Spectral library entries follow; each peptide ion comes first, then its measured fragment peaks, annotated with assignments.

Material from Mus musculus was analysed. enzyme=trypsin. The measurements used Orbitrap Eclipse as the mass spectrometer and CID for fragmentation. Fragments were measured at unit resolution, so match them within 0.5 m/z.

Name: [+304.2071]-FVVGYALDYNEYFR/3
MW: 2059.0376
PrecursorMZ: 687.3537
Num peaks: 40
322.16 13 y2
354.19 7 b4++
436.03 45
451.34 7
471.51 100 b6++
485.32 15 y3
528.04 55 b7++
551.50 16
560.26 9 y8++
560.90 12
585.48 24 b8++
596.06 9 y9++
614.32 11 y4
650.38 16 b3
667.09 18 b9++
675.93 7
677.79 5 y10++
707.48 31 b4
708.47 10 b4 iso1
711.24 6 y5-NH3
728.34 19 y5
729.34 11 y5 iso1
739.66 5
788.42 22 b11++
789.00 27
870.37 65 b12++ or b5
871.56 8
874.22 5
891.31 31 y6
892.41 19 y6 iso1
941.49 34 b6
942.51 14 b6 iso1
943.48 13
944.27 11
988.47 6 y7-H2O
989.38 6 y7-NH3
1006.45 50 y7
1007.54 36 y7 iso1
1119.49 17 y8
1120.53 13 y8 iso1
Assignment confidence: very high, 99%

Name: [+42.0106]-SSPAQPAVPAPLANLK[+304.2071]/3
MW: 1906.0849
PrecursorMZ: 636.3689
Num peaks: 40
295.12 9
297.07 16
385.13 4 b4
451.42 56 y1
471.71 5
477.26 5
495.24 5 b5-H2O
513.34 17 b5
538.52 7
555.85 6
558.51 5
564.45 45 y2
570.98 5 b12-H2O++
577.83 8
579.81 4 b12++
587.49 18
593.32 5 b6-NH3
610.14 6 b6
613.69 5
615.56 7 b13++
618.59 5
620.71 13
624.37 7
627.34 5
672.26 6
677.44 7
678.53 8 y3
689.36 13
697.96 100 y11++
698.81 9
728.90 22 b15++
750.41 7
762.00 6 y12++
775.43 11
780.36 15 b8
797.87 4 y13++
807.00 56
849.08 4
880.49 14 y15-H2O++
944.55 14
Assignment confidence: very high, 99%